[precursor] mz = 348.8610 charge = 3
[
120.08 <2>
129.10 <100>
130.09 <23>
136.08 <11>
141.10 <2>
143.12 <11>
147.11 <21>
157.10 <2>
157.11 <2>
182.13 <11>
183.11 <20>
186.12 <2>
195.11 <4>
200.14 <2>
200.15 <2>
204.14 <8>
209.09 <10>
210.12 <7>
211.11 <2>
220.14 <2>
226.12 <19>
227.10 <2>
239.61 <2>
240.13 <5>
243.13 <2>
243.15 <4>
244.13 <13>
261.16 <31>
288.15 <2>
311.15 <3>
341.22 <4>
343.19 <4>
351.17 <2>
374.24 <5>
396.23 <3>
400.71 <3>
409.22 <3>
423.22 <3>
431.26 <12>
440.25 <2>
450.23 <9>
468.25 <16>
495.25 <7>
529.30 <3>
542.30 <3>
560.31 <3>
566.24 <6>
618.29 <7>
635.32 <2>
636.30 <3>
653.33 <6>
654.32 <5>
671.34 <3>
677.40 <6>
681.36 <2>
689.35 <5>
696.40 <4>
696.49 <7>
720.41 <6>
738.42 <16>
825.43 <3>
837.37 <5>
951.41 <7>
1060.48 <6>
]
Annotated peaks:
- y1, 147.11
- y2, 261.16
- y3, 374.24
- y4, 431.26
- y5, 560.31
- y6, 689.35
- y7++, 409.22
- b6, 671.34
- y1-H2O, 129.10
- y1-NH3, 130.09
- y2-H2O, 243.15
- y2-NH3, 244.13
- y5-H2O, 542.30
- y7-NH3++, 400.71
- b2-H2O, 210.12
- b2-NH3, 211.11
- b4-NH3, 468.25
- b6-H2O, 653.33
- b6-NH3, 654.32
- a2, 200.14
ID: QVKEEGINK [99%]
Calculated monoisotopic mass: 1043.5611 Da | Mass error: +0.0 ppm | Explained intensity: 52% | Bond coverage: 7 of 8 | Protein: Poly [ADP-ribose] polymerase 1 (PARP1, P09874) | Position in protein: 510-518 | Order not shown by the fragments: Q1-V2
Likely co-fragmented peptide: RMYDDRNHVGK, 4+, precursor 348.42. Ions: y2 204.14, b2 288.15, b4 566.24, y7 825.43, b6 837.37, b7 951.41

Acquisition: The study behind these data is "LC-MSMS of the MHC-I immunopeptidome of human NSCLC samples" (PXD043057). The sample was obtained from Homo sapiens. Recorded for this sample: material: lung tumor tissue; clinical group: non-small cell lung carcinoma; extract: MHC class I immunoprecipitation (W6/32), eluted peptides. Keep in mind that nobody digested this sample with a protease before measuring it. Instrument | orbitrap.